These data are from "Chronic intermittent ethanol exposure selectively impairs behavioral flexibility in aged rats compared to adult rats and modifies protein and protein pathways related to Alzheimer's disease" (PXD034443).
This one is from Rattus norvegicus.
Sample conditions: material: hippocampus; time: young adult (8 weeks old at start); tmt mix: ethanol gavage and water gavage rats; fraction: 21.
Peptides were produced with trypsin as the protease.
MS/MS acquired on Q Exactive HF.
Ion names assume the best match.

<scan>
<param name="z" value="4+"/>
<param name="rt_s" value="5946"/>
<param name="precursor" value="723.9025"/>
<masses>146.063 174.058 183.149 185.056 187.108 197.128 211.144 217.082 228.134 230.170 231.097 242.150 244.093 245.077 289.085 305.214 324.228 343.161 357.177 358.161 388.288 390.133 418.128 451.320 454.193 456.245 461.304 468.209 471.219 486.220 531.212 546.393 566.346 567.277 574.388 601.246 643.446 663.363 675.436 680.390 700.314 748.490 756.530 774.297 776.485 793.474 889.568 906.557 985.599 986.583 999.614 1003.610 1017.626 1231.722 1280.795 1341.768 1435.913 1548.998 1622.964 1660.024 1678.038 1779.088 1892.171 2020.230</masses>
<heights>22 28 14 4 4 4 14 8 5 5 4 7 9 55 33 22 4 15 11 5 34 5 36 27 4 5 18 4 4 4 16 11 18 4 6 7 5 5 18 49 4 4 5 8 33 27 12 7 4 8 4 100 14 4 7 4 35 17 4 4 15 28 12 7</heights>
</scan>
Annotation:
mz,ion
451.320,y1 +K[TMTpro]
566.346,y2 +D
680.390,y3 +N
793.474,y4 +L
906.557,y5 +L
1003.610,y6 +P
1435.913,y7 +K[TMTpro]
1548.998,y8 +I
1678.038,y9 +E
1779.088,y10 +T
1892.171,y11 +L
2020.230,y12 +Q
174.058,b1 +[Acetyl]-M
289.085,b2 +D
418.128,b3 +E
531.212,b4 +L
774.297,b6 +QD
663.363,y3-NH3
985.599,y6-H2O
986.583,y6-NH3
1660.024,y9-H2O
146.063,a1
390.133,a3
183.149,int PL-CO
211.144,int PL
217.082,int DE-CO
228.134,int VQ
231.097,int TE
242.150,int LQ
244.093,int QD
245.077,int DE
324.228,int PLL
343.161,int QDV
357.177,int LQD
358.161,int DEL
456.245,int LQDV
471.219,int QDVQ
486.220,int DELQ
546.393,int IK[TMTpro]
643.446,int IK[TMTpro]P
675.436,int EIK[TMTpro]
756.530,int IK[TMTpro]PL
776.485,int TEIK[TMTpro]
305.214,cleaved tag
Peptide matches:
1. [Acetyl]-MDELQDVQLTEIK[TMTpro]PLLNDK[TMTpro]	99%
Elemental formula: C115[13C]14H216N26[15N]4O41S
Monoisotopic mass: 2891.5811 Da
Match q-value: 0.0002